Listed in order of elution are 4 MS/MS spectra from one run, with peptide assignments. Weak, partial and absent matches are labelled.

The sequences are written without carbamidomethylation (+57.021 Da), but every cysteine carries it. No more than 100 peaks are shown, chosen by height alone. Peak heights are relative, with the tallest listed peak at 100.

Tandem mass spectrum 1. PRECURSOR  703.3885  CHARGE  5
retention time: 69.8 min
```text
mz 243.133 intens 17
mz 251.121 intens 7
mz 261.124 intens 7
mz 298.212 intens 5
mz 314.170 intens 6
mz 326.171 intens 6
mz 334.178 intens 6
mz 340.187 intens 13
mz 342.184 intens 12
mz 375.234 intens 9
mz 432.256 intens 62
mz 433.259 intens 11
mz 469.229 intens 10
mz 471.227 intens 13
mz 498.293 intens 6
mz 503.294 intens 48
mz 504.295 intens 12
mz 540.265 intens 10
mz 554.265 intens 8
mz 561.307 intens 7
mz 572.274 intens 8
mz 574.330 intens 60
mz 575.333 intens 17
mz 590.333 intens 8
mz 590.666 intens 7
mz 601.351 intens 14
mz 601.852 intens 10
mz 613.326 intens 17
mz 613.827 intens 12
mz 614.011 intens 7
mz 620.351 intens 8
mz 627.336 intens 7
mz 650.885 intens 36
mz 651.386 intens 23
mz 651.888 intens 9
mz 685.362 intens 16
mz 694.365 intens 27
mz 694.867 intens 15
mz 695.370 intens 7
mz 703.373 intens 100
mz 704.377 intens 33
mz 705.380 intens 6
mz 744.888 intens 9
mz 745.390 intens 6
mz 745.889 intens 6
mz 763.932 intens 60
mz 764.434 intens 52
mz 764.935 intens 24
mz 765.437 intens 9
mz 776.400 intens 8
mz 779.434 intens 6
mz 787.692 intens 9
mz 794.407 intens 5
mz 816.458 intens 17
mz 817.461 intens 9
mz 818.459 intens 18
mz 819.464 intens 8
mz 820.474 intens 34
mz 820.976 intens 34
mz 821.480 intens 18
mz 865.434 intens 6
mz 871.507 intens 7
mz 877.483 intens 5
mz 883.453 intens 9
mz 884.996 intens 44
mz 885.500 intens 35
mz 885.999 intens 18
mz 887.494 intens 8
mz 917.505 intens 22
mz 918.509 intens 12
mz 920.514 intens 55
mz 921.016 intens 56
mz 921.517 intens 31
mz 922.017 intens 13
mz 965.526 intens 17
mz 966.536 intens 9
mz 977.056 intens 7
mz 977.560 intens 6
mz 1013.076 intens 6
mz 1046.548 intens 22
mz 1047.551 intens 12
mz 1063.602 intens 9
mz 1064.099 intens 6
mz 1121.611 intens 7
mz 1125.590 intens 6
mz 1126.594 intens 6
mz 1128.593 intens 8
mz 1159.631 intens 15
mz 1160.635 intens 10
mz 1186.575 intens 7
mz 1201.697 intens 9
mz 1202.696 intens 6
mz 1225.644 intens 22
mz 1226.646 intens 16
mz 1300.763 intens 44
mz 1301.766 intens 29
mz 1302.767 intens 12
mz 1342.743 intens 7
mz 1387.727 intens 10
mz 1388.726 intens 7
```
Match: ALIEAEKPHLVVPEIEAIATPMLETLEAAGTVR isolated at M+1
Certainty: very strong
Other candidates: none in contention
PTMs: none; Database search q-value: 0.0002; Taxon: Cupriavidus necator
Annotation:
int. IE	243.13
b3	298.21
int. IEA	314.17
int. VPE	326.17
int. PEI	340.19
int. PML	342.18
y3	375.23
y4	432.26
y4 M+1	433.26
int. PEIE	469.23
int. PMLE	471.23
b5	498.29
y5	503.29
y5 M+1	504.30
int. PEIEA	540.27
int. PMLET	572.27
y6	574.33
y6 M+1	575.33
b16^3	590.33
b16^3 M+1	590.67
b11^2	601.35
b11^2 M+1	601.85
b17^3	614.01
b6	627.34
b12^2	650.89
b12^2 M+1	651.39
b12^2 M+2	651.89
y7-H2O	685.36
y13^2	694.37
y13^2 M+1	694.87
y13^2 M+2	695.37
y14^2	744.89
y14^2 M+1	745.39
y14^2 M+2	745.89
b14^2	763.93
b14^2 M+1	764.43
b14^2 M+2	764.94
b14^2 M+3	765.44
y8	816.46
y8 M+1	817.46
b15^2	820.47
b15^2 M+1	820.98
b15^2 M+2	821.48
b16^2	885.00
b16^2 M+1	885.50
b16^2 M+2	886.00
y9	917.51
y9 M+1	918.51
b17^2	920.51
b17^2 M+1	921.02
b17^2 M+2	921.52
b17^2 M+3	922.02
b18^2	977.06
b18^2 M+1	977.56
y10	1046.55
y10 M+1	1047.55
y11	1159.63
y11 M+1	1160.64
b11	1201.70
b11 M+1	1202.70
b12	1300.76
b12 M+1	1301.77
b12 M+2	1302.77
y13	1387.73
y13 M+1	1388.73

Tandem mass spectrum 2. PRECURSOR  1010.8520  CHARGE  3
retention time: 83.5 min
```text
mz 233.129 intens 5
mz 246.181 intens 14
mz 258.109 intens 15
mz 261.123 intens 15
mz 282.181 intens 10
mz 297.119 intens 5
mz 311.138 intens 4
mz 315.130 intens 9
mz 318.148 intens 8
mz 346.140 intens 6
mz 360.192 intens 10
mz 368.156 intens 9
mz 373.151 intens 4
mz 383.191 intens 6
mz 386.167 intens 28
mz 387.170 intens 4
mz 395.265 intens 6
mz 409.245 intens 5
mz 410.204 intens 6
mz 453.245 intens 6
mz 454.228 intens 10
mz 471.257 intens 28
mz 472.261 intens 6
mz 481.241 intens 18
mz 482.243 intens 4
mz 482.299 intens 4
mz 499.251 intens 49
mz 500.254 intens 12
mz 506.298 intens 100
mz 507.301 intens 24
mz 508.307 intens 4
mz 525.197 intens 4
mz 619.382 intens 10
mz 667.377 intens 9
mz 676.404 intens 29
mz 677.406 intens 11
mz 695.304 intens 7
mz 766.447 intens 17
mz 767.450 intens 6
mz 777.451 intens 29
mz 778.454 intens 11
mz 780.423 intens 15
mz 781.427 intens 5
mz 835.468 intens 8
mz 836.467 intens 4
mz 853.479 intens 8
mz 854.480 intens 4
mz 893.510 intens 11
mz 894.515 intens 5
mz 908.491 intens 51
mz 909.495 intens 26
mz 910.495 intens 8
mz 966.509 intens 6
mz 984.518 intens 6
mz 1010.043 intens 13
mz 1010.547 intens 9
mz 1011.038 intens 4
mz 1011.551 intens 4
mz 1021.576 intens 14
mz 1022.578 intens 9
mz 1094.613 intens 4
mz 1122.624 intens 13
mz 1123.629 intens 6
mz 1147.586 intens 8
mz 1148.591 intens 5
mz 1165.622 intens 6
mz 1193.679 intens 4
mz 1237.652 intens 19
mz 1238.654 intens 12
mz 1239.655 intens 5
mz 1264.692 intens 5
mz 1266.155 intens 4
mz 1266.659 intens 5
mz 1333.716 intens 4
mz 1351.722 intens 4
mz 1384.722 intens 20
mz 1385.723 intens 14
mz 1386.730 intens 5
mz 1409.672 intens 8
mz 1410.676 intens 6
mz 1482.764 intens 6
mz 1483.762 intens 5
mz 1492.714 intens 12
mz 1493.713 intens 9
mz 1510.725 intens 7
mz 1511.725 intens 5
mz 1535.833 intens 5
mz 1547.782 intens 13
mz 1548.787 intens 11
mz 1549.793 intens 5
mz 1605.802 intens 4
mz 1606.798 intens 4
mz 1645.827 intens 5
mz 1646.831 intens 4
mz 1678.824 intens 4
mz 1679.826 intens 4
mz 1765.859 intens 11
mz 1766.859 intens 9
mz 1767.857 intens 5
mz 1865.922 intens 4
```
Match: GAGEAIPALLSGQVSMYFDTIMTGLPYVK isolated at M+1
Certainty: very strong
Other candidates: none in contention
PTMs: none; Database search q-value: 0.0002; Taxon: Cupriavidus necator
Annotation:
int. PY-CO	233.13
y2	246.18
int. AGE	258.11
int. PY	261.12
int. AIP	282.18
b4-H2O	297.12
int. YF	311.14
b4	315.13
int. VSM	318.15
int. PYV	360.19
b5-H2O	368.16
b5	386.17
b5 M+1	387.17
int. IPAL	395.27
y3	409.25
a6	471.26
a6 M+1	472.26
b6-H2O	481.24
b6-H2O M+1	482.24
int. PALLS	482.30
b6	499.25
b6 M+1	500.25
y4	506.30
y4 M+1	507.30
y4 M+2	508.31
y5	619.38
y6	676.40
y6 M+1	677.41
y7	777.45
y7 M+1	778.45
b9	780.42
b9 M+1	781.43
b10	893.51
b10 M+1	894.52
y8	908.49
y8 M+1	909.50
y8 M+2	910.50
y9	1021.58
y9 M+1	1022.58
y10	1122.62
y10 M+1	1123.63
b13	1165.62
y11	1237.65
y11 M+1	1238.65
y11 M+2	1239.66
b14	1264.69
y23^2	1266.16
y23^2 M+1	1266.66
b15-H2O	1333.72
b15	1351.72
y12	1384.72
y12 M+1	1385.72
y12 M+2	1386.73
b16	1482.76
b16 M+1	1483.76
y13	1547.78
y13 M+1	1548.79
y13 M+2	1549.79
b17	1645.83
b17 M+1	1646.83
y14	1678.82
y14 M+1	1679.83
y15	1765.86
y15 M+1	1766.86
y15 M+2	1767.86

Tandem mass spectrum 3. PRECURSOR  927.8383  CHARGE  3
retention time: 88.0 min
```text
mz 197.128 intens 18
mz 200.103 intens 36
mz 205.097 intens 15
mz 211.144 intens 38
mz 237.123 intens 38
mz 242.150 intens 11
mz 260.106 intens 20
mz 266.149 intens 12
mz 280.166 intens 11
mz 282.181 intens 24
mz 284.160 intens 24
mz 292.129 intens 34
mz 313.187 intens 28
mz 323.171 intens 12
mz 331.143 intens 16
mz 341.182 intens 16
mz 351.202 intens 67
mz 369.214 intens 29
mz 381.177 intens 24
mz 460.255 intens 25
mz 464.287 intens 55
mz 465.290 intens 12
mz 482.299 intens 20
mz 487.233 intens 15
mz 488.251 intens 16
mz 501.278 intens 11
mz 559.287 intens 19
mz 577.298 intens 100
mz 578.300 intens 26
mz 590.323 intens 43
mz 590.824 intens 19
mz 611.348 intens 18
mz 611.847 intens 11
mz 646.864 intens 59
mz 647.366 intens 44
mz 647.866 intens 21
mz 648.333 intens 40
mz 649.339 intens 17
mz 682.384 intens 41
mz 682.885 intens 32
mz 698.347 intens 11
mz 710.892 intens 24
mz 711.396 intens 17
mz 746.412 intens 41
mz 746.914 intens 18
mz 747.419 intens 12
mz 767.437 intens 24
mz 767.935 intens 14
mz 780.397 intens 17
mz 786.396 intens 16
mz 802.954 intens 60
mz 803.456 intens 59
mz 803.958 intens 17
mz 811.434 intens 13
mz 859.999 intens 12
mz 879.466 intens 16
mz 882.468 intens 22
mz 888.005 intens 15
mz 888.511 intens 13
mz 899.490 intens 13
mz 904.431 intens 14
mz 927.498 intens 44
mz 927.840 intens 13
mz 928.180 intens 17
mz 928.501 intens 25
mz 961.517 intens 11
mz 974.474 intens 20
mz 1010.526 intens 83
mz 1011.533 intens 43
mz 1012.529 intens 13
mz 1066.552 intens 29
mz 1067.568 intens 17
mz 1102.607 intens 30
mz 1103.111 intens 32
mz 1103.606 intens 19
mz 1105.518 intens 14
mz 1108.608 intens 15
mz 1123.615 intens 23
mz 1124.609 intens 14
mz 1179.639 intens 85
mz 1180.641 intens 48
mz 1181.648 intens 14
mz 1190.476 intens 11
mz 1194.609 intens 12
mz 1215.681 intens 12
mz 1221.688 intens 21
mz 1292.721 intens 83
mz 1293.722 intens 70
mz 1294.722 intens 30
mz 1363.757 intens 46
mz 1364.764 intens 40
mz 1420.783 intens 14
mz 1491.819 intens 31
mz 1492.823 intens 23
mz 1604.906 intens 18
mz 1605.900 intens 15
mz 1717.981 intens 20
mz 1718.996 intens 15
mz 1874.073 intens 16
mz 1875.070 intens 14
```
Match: not identified

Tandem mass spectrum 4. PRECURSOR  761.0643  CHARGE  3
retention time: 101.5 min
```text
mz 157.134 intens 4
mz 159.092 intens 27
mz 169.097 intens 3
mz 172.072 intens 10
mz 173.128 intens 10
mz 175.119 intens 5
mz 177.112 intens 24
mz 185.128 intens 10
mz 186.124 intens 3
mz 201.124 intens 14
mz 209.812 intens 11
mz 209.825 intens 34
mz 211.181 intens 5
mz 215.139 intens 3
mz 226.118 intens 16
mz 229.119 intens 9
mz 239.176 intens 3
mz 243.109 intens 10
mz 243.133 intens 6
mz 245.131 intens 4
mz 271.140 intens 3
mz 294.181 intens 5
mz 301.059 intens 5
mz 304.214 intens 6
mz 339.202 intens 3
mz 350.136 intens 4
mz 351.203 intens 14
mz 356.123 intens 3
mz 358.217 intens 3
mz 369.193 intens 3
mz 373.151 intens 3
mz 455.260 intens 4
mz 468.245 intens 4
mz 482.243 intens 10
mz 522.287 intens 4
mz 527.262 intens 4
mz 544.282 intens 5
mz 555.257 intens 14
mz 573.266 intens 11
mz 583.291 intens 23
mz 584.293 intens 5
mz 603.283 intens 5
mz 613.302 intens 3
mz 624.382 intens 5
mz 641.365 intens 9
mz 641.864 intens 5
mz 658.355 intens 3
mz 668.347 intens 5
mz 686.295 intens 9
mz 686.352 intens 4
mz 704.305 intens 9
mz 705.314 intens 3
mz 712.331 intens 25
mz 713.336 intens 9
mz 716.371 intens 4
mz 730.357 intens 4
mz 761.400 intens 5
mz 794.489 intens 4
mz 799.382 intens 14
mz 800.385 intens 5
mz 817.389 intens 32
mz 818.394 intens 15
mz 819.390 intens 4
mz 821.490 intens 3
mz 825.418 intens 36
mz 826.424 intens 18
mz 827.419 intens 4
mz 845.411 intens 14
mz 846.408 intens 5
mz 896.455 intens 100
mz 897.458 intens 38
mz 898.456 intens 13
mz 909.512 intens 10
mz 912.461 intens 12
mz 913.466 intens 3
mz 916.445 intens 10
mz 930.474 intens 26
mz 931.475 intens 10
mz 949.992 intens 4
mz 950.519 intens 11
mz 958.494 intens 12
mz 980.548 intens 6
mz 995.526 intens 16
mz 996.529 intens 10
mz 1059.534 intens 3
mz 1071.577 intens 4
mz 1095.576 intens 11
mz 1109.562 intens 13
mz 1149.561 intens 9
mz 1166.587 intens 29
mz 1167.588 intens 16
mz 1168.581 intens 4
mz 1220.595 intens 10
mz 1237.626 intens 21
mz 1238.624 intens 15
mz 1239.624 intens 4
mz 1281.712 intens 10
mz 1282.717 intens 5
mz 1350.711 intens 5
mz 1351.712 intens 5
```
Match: ISWADLMILAGNVALETMGFK isolated at M+1
Certainty: very strong
Other candidates: none in contention
PTMs: none; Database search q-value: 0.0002; Taxon: Cupriavidus necator
Annotation:
int. LA-CO	157.13
imm(W)	159.09
int. GN	172.07
a2	173.13
int. LA	185.13
b2	201.12
int. LE-CO	215.14
int. DL	229.12
int. AGN	243.11
int. LE	243.13
int. LM	245.13
int. GNV	271.14
y2	294.18
y3	351.20
int. LMI	358.22
b3-H2O	369.19
int. WAD	373.15
y4	482.24
b5-H2O	555.26
b5	573.27
y5	583.29
y5 M+1	584.29
a6	658.36
b6-H2O	668.35
b6	686.35
y6	712.33
y6 M+1	713.34
b7-H2O	799.38
b7-H2O M+1	800.39
b7	817.39
b7 M+1	818.39
b7 M+2	819.39
y7	825.42
y7 M+1	826.42
y8	896.46
y8 M+1	897.46
y8 M+2	898.46
b8-H2O	912.46
b8-H2O M+1	913.47
b8	930.47
b8 M+1	931.48
y9	995.53
y9 M+1	996.53
y10	1109.56
y11-NH3	1149.56
y11	1166.59
y11 M+1	1167.59
y11 M+2	1168.58
y12-NH3	1220.60
y12	1237.63
y12 M+1	1238.62
y12 M+2	1239.62
y13	1350.71
y13 M+1	1351.71

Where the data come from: Source organism: Cupriavidus necator H16. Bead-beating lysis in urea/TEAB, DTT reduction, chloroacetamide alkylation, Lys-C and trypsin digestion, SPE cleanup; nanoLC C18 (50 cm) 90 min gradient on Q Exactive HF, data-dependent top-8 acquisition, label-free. Protease for the digest: trypsin. MS instrument: Q Exactive HF | fragmentation: HCD.